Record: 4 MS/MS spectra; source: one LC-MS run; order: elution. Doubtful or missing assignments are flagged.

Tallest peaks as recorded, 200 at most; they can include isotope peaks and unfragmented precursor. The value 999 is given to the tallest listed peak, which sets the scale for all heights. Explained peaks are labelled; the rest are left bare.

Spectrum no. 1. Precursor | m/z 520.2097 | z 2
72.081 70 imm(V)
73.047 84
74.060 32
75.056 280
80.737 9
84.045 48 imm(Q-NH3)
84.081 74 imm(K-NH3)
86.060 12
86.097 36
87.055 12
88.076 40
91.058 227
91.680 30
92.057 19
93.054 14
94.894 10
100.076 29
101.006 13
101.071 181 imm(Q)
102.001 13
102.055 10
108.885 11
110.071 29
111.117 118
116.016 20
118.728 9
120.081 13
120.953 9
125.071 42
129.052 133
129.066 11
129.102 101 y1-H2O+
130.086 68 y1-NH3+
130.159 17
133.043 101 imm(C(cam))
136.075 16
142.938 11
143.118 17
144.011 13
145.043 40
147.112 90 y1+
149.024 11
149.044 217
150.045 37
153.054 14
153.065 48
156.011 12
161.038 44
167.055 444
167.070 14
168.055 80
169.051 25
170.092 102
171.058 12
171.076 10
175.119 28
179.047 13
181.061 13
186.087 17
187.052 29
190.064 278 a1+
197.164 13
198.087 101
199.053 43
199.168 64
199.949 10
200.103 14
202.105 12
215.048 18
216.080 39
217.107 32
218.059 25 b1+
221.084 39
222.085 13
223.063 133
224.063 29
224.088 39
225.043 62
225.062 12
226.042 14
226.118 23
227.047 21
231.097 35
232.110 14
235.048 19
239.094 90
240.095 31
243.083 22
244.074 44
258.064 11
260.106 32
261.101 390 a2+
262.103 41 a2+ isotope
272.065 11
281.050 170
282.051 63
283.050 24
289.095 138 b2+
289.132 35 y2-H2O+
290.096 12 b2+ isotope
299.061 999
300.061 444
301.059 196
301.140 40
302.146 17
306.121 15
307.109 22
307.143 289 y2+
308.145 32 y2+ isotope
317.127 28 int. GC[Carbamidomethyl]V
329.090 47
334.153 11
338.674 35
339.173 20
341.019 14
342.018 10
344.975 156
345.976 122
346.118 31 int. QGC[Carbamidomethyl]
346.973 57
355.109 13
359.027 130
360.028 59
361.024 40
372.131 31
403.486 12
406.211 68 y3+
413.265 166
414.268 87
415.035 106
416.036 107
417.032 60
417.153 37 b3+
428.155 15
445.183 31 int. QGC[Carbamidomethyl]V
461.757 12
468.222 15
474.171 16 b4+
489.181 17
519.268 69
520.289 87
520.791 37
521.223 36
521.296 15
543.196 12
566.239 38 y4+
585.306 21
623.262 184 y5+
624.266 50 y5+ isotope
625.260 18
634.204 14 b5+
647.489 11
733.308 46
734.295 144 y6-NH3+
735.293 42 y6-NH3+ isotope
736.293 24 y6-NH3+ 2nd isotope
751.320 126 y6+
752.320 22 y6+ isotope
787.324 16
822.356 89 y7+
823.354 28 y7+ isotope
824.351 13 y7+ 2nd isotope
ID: [Carbamidomethyl]-C[Carbamidomethyl]AQGC[Carbamidomethyl]VC[Carbamidomethyl]K, strong
Calculated mass: 1038.4045 Da
Mass error: +0.3 ppm
Intensity explained: 29%
Observed mass: 1038.405 Da

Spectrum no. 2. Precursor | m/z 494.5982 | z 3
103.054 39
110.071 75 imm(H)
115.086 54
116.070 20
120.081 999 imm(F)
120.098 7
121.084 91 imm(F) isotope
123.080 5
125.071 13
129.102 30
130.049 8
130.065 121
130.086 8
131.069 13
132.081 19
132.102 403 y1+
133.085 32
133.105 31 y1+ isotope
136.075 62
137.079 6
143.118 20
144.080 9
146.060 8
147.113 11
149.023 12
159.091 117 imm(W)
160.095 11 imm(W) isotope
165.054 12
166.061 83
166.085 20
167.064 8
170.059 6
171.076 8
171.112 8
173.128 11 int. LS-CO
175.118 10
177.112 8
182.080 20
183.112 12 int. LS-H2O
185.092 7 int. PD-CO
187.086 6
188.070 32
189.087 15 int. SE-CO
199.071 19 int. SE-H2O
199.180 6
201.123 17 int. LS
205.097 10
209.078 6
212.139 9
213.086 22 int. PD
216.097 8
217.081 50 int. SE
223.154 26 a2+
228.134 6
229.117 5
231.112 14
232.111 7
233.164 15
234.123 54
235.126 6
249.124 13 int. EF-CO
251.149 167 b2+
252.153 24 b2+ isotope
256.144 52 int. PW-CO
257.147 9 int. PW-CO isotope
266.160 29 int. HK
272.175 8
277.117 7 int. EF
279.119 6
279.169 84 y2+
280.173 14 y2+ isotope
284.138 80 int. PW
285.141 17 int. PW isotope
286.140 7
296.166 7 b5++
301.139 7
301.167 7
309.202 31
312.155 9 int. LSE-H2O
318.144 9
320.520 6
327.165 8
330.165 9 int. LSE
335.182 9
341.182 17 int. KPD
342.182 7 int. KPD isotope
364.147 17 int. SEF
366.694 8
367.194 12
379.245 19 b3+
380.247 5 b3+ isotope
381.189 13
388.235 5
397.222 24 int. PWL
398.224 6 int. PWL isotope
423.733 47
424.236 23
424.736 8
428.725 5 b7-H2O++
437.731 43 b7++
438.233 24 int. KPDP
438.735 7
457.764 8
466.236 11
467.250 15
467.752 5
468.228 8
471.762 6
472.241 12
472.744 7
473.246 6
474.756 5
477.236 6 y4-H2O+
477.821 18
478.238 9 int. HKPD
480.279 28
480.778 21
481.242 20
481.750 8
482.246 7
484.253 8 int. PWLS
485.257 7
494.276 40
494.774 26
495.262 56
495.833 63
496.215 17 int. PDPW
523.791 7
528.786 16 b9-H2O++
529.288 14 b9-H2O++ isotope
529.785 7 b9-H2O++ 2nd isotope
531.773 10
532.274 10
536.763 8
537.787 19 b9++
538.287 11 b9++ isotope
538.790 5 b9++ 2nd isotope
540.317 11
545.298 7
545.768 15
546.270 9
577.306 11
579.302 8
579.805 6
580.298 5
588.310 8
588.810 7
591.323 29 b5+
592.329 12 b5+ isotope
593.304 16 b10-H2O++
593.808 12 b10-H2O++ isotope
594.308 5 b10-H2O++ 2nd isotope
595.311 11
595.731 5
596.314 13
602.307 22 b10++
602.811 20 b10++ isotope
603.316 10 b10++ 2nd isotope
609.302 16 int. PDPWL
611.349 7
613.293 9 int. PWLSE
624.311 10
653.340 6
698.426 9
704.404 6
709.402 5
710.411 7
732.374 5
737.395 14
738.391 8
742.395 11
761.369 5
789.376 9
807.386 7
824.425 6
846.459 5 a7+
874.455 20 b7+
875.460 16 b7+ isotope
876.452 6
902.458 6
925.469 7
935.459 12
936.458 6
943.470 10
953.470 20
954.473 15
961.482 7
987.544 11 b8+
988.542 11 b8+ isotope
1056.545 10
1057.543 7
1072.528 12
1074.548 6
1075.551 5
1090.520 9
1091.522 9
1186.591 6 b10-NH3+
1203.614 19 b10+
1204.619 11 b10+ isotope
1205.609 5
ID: IHKPDPWLSEFL, very strong
Calculated mass: 1480.7715 Da
Mass error: +0.9 ppm
Intensity explained: 61%
Observed mass: 1480.773 Da
Peptide ends: one end was not made by the enzyme

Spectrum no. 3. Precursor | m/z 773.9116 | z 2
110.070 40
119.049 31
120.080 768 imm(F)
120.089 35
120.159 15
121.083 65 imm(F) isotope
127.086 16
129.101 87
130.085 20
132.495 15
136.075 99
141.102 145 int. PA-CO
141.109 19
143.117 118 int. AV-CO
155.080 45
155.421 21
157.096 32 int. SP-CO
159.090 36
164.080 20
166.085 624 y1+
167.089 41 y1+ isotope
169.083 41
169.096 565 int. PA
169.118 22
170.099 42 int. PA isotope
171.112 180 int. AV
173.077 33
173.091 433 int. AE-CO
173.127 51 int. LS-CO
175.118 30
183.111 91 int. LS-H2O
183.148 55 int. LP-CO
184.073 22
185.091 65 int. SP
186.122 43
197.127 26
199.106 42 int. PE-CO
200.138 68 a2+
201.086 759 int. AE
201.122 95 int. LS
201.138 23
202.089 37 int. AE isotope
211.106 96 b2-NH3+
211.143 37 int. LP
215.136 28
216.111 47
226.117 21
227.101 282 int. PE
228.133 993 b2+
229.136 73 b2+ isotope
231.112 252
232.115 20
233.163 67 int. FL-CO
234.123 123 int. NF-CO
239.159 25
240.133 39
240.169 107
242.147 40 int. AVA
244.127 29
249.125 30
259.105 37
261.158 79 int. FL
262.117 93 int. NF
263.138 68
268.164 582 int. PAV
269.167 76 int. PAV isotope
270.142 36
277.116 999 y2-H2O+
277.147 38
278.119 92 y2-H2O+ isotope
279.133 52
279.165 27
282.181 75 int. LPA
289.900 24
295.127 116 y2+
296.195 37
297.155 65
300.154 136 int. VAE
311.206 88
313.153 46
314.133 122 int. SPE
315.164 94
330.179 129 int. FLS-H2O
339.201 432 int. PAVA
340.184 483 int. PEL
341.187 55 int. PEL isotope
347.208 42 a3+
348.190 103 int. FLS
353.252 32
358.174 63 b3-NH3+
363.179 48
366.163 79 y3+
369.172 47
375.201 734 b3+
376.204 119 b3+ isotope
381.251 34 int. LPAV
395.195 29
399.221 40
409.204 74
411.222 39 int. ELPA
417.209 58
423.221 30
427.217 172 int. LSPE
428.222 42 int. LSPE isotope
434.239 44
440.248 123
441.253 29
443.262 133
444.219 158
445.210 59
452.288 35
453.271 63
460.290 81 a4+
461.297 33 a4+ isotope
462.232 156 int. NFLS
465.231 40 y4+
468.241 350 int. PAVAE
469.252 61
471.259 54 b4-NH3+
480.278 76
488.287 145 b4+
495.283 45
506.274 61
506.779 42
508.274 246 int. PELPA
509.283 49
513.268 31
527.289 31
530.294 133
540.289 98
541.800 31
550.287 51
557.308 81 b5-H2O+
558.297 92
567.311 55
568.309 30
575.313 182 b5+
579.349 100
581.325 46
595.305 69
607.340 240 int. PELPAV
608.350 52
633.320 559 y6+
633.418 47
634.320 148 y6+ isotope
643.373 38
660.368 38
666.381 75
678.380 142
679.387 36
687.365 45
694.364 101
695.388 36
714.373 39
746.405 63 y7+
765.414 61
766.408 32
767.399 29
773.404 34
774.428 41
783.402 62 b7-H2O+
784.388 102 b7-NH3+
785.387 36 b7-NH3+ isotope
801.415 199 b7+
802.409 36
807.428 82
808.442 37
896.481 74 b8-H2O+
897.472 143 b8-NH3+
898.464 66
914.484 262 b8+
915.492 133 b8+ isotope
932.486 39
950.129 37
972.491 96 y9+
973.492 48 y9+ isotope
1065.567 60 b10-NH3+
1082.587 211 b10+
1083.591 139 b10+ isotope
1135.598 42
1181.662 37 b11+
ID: LNFLSPELPAVAEF, very strong
Calculated mass: 1545.8079 Da
Mass error: +0.5 ppm
Intensity explained: 74%
Observed mass: 1545.809 Da
Peptide ends: one end was not made by the enzyme

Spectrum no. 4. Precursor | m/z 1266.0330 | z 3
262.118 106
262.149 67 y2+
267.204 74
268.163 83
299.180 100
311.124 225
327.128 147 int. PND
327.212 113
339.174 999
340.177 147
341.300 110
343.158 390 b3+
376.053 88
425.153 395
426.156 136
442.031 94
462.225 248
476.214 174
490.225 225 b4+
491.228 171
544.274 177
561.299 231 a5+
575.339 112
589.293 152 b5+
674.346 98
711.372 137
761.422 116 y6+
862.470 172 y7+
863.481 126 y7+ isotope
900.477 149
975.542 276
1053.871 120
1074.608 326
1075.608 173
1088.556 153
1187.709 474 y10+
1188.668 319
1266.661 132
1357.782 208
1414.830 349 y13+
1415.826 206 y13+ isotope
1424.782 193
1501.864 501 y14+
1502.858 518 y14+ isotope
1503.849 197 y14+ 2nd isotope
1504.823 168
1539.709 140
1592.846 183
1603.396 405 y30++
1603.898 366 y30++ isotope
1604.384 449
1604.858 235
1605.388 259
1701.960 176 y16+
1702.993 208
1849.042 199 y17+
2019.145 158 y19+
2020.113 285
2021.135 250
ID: LDNFVPNDLPTSHILVGLFSISGGLIVITWLLSSR with an M+2 precursor, moderate; alternatively LDNFVPN[Deamidated]DLPTSHILVGLFSISGGLIVITWLLSSR with an M+1 precursor, very weak
The extra dalton could be deamidation or an isotope peak.
Observed mass: 3795.077 Da (M+2 peak)

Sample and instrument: Sample conditions: material: liver. The sample was digested using trypsin. The technique used to fragment the peptides was HCD.